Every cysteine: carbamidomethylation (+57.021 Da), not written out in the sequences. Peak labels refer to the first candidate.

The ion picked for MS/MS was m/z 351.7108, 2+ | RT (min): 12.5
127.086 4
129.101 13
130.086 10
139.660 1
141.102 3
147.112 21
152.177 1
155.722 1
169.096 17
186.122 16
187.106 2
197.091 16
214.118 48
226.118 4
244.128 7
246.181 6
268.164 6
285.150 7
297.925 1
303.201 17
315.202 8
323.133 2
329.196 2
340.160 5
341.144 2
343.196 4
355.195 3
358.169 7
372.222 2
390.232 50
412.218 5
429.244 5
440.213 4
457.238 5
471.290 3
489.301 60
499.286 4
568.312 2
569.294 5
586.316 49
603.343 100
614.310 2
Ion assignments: 147.11 y1, 246.18 y2, 303.20 y3, 390.23 y4, 489.30 y5, 603.34 y6, 214.12 b2, 457.24 b5, 129.10 y1-H2O, 130.09 y1-NH3, 372.22 y4-H2O, 187.11 y4-NH3^2+, 471.29 y5-H2O, 586.32 y6-NH3, 197.09 b2-NH3, 440.21 b5-NH3, 186.12 a2, 429.24 a5, 343.20 parent-NH3^2+, 226.12 VSG-H2O internal, 244.13 VSG internal, 358.17 NVSG internal
Match: VNVSGVK
Match probability: 0.99
Runners-up: none
Modified residues: none; Molecular formula: C30H55N9O10; Explained intensity: 85%; Bonds covered: 6 of 6; Neutral mass: 701.407 Da

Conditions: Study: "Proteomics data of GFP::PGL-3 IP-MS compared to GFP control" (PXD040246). The sample derives from Caenorhabditis elegans. Sample conditions: material: embryos; treatment: heat stress (26 °C); extract: GFP-Trap immunoprecipitation. The proteins underwent trypsin digestion. Instrument = Orbitrap Exploris 480; fragmentation = HCD.